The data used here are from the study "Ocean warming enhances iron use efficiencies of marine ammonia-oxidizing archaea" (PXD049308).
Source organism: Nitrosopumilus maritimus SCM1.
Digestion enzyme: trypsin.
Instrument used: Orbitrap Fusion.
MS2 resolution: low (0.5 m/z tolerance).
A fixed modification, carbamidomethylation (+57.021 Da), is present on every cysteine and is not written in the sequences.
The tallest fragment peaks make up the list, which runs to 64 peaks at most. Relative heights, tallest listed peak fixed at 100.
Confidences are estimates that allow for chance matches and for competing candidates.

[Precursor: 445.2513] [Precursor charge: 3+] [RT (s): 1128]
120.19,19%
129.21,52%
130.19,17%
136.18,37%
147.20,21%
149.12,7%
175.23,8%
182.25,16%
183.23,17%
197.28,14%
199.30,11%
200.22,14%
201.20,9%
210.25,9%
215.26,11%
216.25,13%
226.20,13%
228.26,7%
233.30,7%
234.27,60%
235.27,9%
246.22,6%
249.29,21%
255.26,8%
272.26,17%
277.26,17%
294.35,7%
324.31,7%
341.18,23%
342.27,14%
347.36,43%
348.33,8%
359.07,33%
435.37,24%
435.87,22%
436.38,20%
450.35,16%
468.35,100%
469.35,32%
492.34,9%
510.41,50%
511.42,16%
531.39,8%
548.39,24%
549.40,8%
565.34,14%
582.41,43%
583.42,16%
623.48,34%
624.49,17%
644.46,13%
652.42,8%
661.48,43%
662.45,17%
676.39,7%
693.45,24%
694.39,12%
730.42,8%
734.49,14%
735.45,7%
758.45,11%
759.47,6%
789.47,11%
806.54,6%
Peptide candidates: {"ELKDPQLYLSK": "very high, 99%"}
Modifications: none
Chemical formula: C61H100N14O19
Matched intensity: 47%
Backbone bonds with an ion: 5 of 10
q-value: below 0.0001
Source protein: Uncharacterized protein (Nmar_1367, A9A2M4)
Protein positions: 385-395
Annotation:
| m/z | ion |
|---|---|
| 468.35 | b4-H2O |
| 234.27 | y2 |
| 129.21 | y1-H2O |
| 510.41 | y4 |
| 347.36 | y3 |
| 136.18 | Imm-Y |
| 623.48 | y5 |
| 469.35 | b4-H2O M+1 |
| 693.45 | b6-H2O |
| 147.20 | y1 |
| 624.49 | y5 M+1 |
| 511.42 | y4 M+1 |
| 734.49 | y6-NH3 |
| 565.34 | b5-H2O |
| 216.25 | y2-H2O |
| 694.39 | b6-H2O M+1 |
| 215.26 | a2 |
| 492.34 | y4-H2O |
| 735.45 | y6-NH3 M+1 |
| 806.54 | b7-H2O |